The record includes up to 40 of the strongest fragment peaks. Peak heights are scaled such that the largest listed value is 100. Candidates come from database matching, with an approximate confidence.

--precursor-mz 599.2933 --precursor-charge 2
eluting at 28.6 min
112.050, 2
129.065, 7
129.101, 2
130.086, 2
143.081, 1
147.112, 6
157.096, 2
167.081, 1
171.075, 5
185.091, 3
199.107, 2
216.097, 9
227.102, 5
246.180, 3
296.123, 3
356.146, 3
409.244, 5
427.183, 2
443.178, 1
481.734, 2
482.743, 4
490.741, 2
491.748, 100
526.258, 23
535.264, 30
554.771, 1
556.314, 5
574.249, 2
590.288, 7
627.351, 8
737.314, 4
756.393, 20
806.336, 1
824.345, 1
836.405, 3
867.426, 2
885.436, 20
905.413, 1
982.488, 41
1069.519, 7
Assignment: GASPEEAFYVK
Probability: 99%
PTMs: none | Molecular formula: C55H80N12O18 | Calculated monoisotopic mass: 1196.5714 Da | Precursor mass error: +0.6 ppm | Backbone bonds with an ion: 9 of 10 | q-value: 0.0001 | Species: Ferrimicrobium acidiphilum | Measured neutral mass: 1196.572 Da | Termini: one end was not made by the enzyme | Residues the ladder does not order: G1-A2
Assignments: 129.065 [b2], 129.101 [y1-H2O], 130.086 [y1-NH3], 147.112 [y1], 157.096 [int(SP-CO)], 167.081 [int(SP-H2O)], 185.091 [int(SP)], 199.107 [int(PE-CO)], 216.097 [b3], 227.102 [int(PE)], 246.180 [y2], 356.146 [int(PEE)], 409.244 [y3], 427.183 [int(PEEA)], 443.178 [int(SPEE)], 482.743 [y8-H2O^2], 491.748 [y8^2], 526.258 [y9-H2O^2], 535.264 [y9^2], 556.314 [y4], 574.249 [int(PEEAF)], 590.288 [precursor-H2O^2], 627.351 [y5], 737.314 [int(PEEAFY)], 756.393 [y6], 867.426 [y7-H2O], 885.436 [y7], 982.488 [y8], 1069.519 [y9]

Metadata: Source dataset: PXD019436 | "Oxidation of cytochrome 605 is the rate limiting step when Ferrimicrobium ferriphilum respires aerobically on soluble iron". The sample originates from Ferrimicrobium acidiphilum DSM 19497. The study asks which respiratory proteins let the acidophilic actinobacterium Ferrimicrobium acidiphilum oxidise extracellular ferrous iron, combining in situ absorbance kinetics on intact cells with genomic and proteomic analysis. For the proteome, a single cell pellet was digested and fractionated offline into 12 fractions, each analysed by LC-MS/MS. The protease here was trypsin. Acquisition: HCD on Orbitrap Fusion.